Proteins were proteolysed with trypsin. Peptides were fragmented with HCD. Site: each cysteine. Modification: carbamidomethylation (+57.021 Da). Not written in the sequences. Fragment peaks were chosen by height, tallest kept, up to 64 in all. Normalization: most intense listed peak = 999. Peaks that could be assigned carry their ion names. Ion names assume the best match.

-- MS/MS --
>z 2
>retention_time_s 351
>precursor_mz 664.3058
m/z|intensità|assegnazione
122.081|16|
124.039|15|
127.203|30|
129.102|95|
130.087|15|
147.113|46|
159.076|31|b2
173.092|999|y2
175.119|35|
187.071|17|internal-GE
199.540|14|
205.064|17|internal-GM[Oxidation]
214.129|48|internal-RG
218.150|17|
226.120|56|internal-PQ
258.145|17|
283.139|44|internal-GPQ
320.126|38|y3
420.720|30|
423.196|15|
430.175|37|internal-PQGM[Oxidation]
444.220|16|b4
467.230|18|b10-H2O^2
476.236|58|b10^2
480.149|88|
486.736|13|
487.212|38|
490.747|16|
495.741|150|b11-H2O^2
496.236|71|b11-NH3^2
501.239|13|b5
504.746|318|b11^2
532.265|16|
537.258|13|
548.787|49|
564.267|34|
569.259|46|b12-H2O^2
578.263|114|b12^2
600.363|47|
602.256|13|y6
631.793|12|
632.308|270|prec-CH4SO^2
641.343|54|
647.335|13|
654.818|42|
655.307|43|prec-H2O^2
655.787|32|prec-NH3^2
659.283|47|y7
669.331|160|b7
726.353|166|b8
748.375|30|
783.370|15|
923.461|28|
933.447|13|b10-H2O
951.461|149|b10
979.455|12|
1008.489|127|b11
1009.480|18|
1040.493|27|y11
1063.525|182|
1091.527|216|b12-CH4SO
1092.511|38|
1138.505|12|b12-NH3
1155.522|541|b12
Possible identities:
1. TGERGPAGPQGM[Oxidation]PG (prob. 0.99)
Modifications: oxidation on M12
Error: -1.2 ppm
Matched intensity: 78%
Bond coverage: 9 of 13
Order not fixed by the main ion series: T1-G2, P6-A7, P9-Q10, P13-G14